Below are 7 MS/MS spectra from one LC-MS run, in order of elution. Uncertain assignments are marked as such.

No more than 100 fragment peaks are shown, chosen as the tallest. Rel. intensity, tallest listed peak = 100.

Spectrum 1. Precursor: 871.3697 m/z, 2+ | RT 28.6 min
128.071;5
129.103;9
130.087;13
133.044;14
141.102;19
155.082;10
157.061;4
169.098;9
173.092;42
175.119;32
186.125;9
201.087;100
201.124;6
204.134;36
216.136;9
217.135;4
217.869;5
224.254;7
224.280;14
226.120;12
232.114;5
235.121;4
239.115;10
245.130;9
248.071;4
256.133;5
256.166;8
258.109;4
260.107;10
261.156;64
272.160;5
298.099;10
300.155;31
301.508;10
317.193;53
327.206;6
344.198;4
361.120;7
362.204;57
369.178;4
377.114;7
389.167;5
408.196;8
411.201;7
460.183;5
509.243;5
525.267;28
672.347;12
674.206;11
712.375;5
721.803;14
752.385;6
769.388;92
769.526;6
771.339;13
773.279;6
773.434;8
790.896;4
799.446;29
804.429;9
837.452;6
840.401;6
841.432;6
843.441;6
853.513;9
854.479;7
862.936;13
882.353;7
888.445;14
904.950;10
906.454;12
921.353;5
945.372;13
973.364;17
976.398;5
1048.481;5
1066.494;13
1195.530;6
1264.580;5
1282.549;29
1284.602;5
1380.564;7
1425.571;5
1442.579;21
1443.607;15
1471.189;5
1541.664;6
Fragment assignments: nothing assigned
Suggested sequence: unidentified

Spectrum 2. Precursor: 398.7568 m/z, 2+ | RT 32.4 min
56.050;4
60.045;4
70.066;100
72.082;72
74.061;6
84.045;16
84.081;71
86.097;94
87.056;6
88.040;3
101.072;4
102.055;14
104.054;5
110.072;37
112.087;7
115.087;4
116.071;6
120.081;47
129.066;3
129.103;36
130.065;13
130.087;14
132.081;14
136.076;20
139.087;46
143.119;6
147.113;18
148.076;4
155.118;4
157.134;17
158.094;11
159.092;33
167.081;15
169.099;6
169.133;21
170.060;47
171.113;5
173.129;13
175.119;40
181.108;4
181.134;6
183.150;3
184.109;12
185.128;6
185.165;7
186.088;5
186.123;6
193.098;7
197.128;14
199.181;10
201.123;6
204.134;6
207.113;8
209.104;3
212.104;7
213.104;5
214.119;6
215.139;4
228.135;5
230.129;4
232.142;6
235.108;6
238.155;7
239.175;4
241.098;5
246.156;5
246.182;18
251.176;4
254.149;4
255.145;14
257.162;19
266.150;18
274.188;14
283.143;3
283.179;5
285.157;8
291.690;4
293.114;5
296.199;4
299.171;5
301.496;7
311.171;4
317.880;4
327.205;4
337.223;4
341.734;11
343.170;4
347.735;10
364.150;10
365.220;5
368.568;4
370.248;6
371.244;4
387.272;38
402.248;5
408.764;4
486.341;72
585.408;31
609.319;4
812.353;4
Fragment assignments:
m/z 175.12: y_1
m/z 274.19: y_2
m/z 387.27: y_3
m/z 486.34: y_4
m/z 585.41: y_5
m/z 341.73: y_6++
m/z 212.10: b_2
m/z 311.17: b_3
m/z 158.09: y_1-NH3
m/z 257.16: y_2-NH3
m/z 370.25: y_3-NH3
m/z 87.06: a_1
m/z 184.11: a_2
m/z 283.18: a_3
m/z 296.20: int(PVV)
m/z 70.07: imm(P)
m/z 72.08: imm(V)
m/z 86.10: imm(L/I)
m/z 112.09: imm(R-NH3)
Suggested sequence: [Carbamidomethyl]-GPVVLVR (0.90)
Modified residues: carbamidomethylation on the N-terminus | Molecular formula: C36H65N11O9 | Monoisotopic mass: 795.4967 Da | Precursor mass error: +3.0 ppm

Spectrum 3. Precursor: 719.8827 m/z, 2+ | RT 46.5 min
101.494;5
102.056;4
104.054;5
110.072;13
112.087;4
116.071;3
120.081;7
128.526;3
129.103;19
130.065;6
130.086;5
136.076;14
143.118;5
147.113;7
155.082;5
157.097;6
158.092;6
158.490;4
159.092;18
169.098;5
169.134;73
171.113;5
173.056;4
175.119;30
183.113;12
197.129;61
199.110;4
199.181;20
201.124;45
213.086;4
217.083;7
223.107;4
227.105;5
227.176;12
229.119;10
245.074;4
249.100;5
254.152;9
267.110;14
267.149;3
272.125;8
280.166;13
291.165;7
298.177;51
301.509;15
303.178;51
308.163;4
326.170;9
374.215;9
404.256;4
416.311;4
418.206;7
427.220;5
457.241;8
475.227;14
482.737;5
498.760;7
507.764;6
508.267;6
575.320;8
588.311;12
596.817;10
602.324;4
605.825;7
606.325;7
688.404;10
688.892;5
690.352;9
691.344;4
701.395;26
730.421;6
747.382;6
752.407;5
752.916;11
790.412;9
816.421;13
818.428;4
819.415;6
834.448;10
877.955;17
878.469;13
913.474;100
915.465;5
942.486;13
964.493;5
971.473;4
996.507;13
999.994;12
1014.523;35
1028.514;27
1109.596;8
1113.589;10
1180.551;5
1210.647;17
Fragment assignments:
m/z 175.12: y_1
m/z 303.18: y_3
m/z 418.21: y_4
m/z 475.23: y_5
m/z 588.31: y_6
m/z 701.40: y_7
m/z 816.42: y_8
m/z 913.47: y_9
m/z 457.24: y_9++
m/z 1014.52: y_10
m/z 507.76: y_10++
m/z 1113.59: y_11
m/z 1210.65: y_12
m/z 605.83: y_12++
m/z 229.12: b_2
m/z 326.17: b_3
m/z 158.09: y_1-NH3
m/z 996.51: y_10-H2O
m/z 498.76: y_10-H2O++
m/z 596.82: y_12-H2O++
m/z 308.16: b_3-H2O
m/z 102.06: a_1
m/z 201.12: a_2
m/z 298.18: a_3
m/z 143.12: int(LG-CO)
m/z 169.13: int(VP-CO)
m/z 171.11: int(LG)
m/z 173.06: int(GN[Deamidated])
m/z 197.13: int(VP)
m/z 199.11: int(TP)
m/z 199.18: int(LL-CO)
m/z 213.09: int(PD)
m/z 227.18: int(LL)
m/z 427.22: int(TPDL)
m/z 112.09: imm(R-NH3)
m/z 508.27: y_10++ 13C
m/z 606.33: y_12++ 13C
Suggested sequence: EVPVTPDLLGN[Deamidated]GAR (0.99)
Modified residues: deamidation on N11 | Molecular formula: C62H103N17O22 | Monoisotopic mass: 1437.7464 Da | Precursor mass error: +3.1 ppm

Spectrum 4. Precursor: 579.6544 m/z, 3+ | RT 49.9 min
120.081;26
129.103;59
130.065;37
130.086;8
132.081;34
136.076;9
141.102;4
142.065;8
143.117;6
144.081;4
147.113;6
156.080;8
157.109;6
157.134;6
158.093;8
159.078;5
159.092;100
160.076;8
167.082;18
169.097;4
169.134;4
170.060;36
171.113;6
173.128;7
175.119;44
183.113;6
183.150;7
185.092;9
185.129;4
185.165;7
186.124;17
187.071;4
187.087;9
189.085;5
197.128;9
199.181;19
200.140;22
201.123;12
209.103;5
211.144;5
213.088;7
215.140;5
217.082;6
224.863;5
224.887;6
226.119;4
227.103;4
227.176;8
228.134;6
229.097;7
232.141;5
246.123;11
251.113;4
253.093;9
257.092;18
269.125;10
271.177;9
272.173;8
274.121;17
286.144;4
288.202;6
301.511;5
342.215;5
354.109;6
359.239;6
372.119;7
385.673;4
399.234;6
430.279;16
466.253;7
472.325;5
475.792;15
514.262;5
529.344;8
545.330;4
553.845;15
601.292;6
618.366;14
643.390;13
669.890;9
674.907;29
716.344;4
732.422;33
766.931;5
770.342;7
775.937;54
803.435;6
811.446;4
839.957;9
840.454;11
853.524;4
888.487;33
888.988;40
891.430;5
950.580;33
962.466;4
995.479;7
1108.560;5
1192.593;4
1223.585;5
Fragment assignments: nothing assigned
Suggested sequence: no confident match

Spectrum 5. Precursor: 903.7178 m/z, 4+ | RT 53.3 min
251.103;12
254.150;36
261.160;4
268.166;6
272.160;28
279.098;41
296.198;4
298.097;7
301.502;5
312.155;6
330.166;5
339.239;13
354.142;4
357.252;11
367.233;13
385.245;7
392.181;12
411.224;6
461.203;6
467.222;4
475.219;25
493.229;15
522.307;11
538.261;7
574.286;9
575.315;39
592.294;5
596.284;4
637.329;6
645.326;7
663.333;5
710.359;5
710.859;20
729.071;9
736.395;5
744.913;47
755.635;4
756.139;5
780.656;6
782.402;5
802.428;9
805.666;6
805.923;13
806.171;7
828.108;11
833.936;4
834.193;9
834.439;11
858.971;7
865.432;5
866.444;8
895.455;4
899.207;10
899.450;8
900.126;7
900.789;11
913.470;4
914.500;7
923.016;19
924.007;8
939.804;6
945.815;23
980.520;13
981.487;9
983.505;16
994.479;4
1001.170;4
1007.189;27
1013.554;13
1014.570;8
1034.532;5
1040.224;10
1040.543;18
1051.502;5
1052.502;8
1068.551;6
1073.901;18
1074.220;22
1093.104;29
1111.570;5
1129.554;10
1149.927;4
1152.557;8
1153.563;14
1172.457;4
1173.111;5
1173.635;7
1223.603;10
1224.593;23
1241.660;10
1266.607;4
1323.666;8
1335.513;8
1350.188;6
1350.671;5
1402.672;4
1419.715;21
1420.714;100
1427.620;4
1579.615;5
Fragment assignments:
m/z 575.32: y_5
m/z 1013.55: y_9
m/z 744.91: y_13++
m/z 802.43: y_14++
m/z 858.97: y_15++
m/z 923.02: y_16++
m/z 980.52: y_17++
m/z 1093.10: y_19++
m/z 729.07: y_19+++
m/z 1173.11: y_20++
m/z 782.40: y_20+++
m/z 1241.66: y_21++
m/z 828.11: y_21+++
m/z 866.44: y_22+++
m/z 900.13: y_23+++
m/z 945.82: y_24+++
m/z 983.51: y_25+++
m/z 1007.19: y_26+++
m/z 1040.22: y_27+++
m/z 1073.90: y_28+++
m/z 805.67: y_28++++
m/z 1111.57: y_29+++
m/z 833.94: y_29++++
m/z 1149.93: y_30+++
m/z 279.10: b_2
m/z 392.18: b_3
m/z 493.23: b_4
m/z 592.29: b_5
m/z 663.33: b_6
m/z 913.47: b_8
m/z 1129.55: b_10
m/z 1266.61: b_11
m/z 736.40: y_13-NH3++
m/z 914.50: y_16-NH3++
m/z 475.22: b_4-H2O
m/z 574.29: b_5-H2O
m/z 645.33: b_6-H2O
m/z 895.46: b_8-H2O
m/z 251.10: a_2
m/z 899.21: parent-NH3++++
m/z 254.15: int(TVA-H2O)
m/z 272.16: int(TVA)
m/z 298.10: int(HC[Carbamidomethyl])
m/z 312.16: int(DIT-H2O)
m/z 330.17: int(DIT)
m/z 354.14: int(HTD)
m/z 385.25: int(ITVA)
m/z 467.22: int(LHTD)
m/z 805.92: y_28++++ 13C
m/z 806.17: y_28++++ 13C2
m/z 834.19: y_29++++ 13C
m/z 834.44: y_29++++ 13C2
Suggested sequence: YDITVALHTDHC[Carbamidomethyl]PKDKLDGYVRPLLDISAER picked at isotope +1 (0.99)
Modified residues: carbamidomethylation on C12 | Molecular formula: C159H252N44O50S | Monoisotopic mass: 3609.8250 Da

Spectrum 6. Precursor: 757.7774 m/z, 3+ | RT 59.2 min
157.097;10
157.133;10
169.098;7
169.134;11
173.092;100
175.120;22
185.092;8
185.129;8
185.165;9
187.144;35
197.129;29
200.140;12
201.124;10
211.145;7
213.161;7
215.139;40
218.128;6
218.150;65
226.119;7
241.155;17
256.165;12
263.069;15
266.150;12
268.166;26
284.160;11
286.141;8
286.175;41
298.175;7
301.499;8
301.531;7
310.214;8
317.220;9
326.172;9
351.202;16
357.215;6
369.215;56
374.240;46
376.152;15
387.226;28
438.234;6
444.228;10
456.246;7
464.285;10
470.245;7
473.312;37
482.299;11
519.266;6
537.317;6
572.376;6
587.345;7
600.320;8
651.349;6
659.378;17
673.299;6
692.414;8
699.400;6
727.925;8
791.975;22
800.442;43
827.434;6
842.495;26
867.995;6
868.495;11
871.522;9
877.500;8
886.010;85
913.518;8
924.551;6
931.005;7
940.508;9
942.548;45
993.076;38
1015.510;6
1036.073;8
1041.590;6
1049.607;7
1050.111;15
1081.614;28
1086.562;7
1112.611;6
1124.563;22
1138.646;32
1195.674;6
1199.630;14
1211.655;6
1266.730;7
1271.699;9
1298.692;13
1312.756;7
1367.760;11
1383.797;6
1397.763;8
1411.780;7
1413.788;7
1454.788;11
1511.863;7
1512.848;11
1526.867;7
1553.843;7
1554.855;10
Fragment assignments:
m/z 218.15: y_2
m/z 317.22: y_3
m/z 374.24: y_4
m/z 473.31: y_5
m/z 572.38: y_6
m/z 871.52: y_9
m/z 942.55: y_10
m/z 692.41: y_14++
m/z 727.93: y_15++
m/z 1511.86: y_16
m/z 791.98: y_17++
m/z 842.50: y_18++
m/z 886.01: y_19++
m/z 993.08: y_21++
m/z 1049.61: y_22++
m/z 173.09: b_2
m/z 286.18: b_3
m/z 387.23: b_4
m/z 587.35: b_6
m/z 200.14: y_2-H2O
m/z 201.12: y_2-NH3
m/z 357.22: y_4-NH3
m/z 924.55: y_10-H2O
m/z 877.50: y_19-NH3++
m/z 268.17: b_3-H2O
m/z 369.22: b_4-H2O
m/z 482.30: b_5-H2O
m/z 940.51: b_11-H2O
m/z 157.10: int(VG)
m/z 157.13: int(AL-CO)
m/z 185.13: int(AL)
m/z 185.17: int(LV-CO)
m/z 187.14: int(LT-CO)
m/z 197.13: int(LT-H2O)
m/z 213.16: int(LV)
m/z 215.14: int(LT)
m/z 256.17: int(VVG)
m/z 1050.11: y_22++ 13C
Suggested sequence: TALTLSTAGAATLRADALVVGVAK picked at isotope +1 (0.99)
Modified residues: none | Molecular formula: C99H176N28O32 | Monoisotopic mass: 2269.3005 Da

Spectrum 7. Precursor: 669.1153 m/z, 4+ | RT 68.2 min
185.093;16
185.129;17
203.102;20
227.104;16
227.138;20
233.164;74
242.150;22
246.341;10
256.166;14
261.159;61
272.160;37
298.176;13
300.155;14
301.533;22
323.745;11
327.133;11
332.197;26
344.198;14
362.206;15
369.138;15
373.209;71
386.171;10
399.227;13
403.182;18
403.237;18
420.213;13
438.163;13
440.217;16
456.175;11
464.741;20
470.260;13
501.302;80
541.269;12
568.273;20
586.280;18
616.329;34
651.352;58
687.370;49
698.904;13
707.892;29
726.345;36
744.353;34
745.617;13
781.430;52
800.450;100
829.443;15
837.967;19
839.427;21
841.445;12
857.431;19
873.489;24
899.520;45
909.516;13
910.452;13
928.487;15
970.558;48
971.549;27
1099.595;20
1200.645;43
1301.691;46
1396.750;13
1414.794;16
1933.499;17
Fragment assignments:
m/z 373.21: y_3
m/z 501.30: y_4
m/z 616.33: y_5
m/z 687.37: y_6
m/z 800.45: y_7
m/z 899.52: y_8
m/z 970.56: y_9
m/z 1099.60: y_10
m/z 1200.65: y_11
m/z 1301.69: y_12
m/z 651.35: y_12++
m/z 1414.79: y_13
m/z 707.89: y_13++
m/z 781.43: y_14++
m/z 837.97: y_15++
m/z 873.49: y_16++
m/z 272.16: b_3
m/z 586.28: b_6
m/z 744.35: b_8
m/z 857.43: b_9
m/z 928.49: b_10
m/z 242.15: y_4-H2O++
m/z 300.16: y_5-NH3++
m/z 1396.75: y_13-H2O
m/z 568.27: b_6-H2O
m/z 726.35: b_8-H2O
m/z 839.43: b_9-H2O
m/z 910.45: b_10-H2O
m/z 829.44: a_9
m/z 185.09: int(TT-H2O)
m/z 185.13: int(AL)
m/z 203.10: int(TT)
m/z 227.10: int(PE)
m/z 233.16: int(LF-CO)
m/z 256.17: int(IAA)
m/z 261.16: int(LF)
m/z 332.20: int(ALF)
m/z 344.20: int(FLT-H2O)
m/z 362.21: int(FLT)
m/z 403.18: int(TTEA)
m/z 403.24: int(AALF)
Suggested sequence: SALQN[Deamidated]AASIAALFLTTEAVIADKPEK (0.90); SALQ[Deamidated]NAASIAALFLTTEAVIADKPEK (0.10)
These differ only in where the modification sits.
Modified residues: deamidation on N5 | Molecular formula: C119H197N29O40 | Monoisotopic mass: 2672.4273 Da | Precursor mass error: +1.8 ppm

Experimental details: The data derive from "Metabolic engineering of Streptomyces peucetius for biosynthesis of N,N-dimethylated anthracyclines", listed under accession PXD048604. Sample origin: Streptomyces peucetius subsp. caesius. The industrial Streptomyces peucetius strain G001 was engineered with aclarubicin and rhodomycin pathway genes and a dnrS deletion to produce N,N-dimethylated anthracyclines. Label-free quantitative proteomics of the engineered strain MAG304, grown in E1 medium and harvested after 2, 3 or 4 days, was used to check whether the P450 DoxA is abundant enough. Proteins were cut into peptides with trypsin. Fragmentation was carried out by HCD, with Q Exactive HF as the instrument.